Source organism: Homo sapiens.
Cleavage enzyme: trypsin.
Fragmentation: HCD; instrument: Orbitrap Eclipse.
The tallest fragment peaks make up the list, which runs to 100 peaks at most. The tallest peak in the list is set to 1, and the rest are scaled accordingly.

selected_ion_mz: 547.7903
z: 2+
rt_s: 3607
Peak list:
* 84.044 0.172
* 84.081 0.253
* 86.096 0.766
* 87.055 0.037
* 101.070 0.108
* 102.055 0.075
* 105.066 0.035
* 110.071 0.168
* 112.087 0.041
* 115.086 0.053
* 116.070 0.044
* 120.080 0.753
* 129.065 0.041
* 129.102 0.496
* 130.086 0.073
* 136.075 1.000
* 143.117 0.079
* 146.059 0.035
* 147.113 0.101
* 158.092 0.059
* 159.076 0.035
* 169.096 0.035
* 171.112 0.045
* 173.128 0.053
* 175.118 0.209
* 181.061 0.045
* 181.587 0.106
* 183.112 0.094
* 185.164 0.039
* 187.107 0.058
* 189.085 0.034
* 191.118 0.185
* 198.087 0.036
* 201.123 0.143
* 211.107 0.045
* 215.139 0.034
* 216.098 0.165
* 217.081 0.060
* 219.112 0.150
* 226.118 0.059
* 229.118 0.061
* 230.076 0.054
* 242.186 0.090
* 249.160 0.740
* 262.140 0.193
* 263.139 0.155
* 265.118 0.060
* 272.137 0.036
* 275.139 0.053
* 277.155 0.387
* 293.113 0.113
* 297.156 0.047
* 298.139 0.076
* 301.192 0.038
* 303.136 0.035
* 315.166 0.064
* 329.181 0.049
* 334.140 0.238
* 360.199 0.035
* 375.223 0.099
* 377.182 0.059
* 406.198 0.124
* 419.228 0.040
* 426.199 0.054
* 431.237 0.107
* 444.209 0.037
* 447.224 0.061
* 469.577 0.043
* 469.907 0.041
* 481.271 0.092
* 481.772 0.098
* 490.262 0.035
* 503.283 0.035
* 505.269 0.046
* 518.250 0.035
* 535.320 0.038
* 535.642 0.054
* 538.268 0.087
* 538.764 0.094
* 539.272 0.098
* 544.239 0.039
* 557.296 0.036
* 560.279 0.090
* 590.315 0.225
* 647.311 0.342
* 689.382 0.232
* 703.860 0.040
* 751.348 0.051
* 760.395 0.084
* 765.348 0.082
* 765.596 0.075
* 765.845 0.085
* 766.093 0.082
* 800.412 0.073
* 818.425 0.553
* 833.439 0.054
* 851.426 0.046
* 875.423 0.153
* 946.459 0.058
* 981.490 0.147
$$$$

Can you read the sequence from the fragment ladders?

Precursor at m/z 547.7903 and 2+, hence neutral mass 1093.566 Da.

y-ion series, C-terminus onward, starting at 19.018 (water plus a proton):
y2 262.140: +243.122 = a mass that would fit D + K, or R + S
y3 375.223: +113.083 = L/I
y4 503.283: +128.060 = Q
y5 590.315: +87.032 = S
y6 689.382: +99.067 = V
y7 818.425: +129.043 = E
y8 981.490: +163.065 = Y
Mass difference, last y ion to MH+: 113.08 = L/I

Take a proton (1.007) as the start and read the b series from the N-terminus:
b2 277.155: +276.148 = a mass that would fit L/I + Y
b3 406.198: +129.043 = E
b4 505.269: +99.071 = V
b(n) 833.439: +328.170 = a gap, left open
Step from the final b ion to the whole peptide (MH+ - H2O): 243.12 = a mass that would fit D + K, or R + S

The steps fix LYEVSQL<gap 243.122>, where a mass stands for residues that they leave open. Any L could be I.

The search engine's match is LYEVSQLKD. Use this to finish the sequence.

243.122: KD, 243.122 by calculation
The peptide's calculated mass is 1093.566 Da.

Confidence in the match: 0.99
Peaks accounted for:
immonium E-18 84.044
immonium K-17 84.081
immonium L/I 86.096
immonium Q 101.070
immonium E 102.055
immonium Y 136.075
a2 249.160
y2 262.140
b2 277.155
int VSQ-18 297.156
int VSQ 315.166
int SQL 329.181
y3 375.223
b3 406.198
int EVSQ 444.209
b8^2 481.271
b8^2+i 481.772
y4 503.283
b4 505.269
precursor-17^2 539.272
y5 590.315
y6 689.382
y7-18 800.412
y7 818.425
b7 833.439
y8 981.490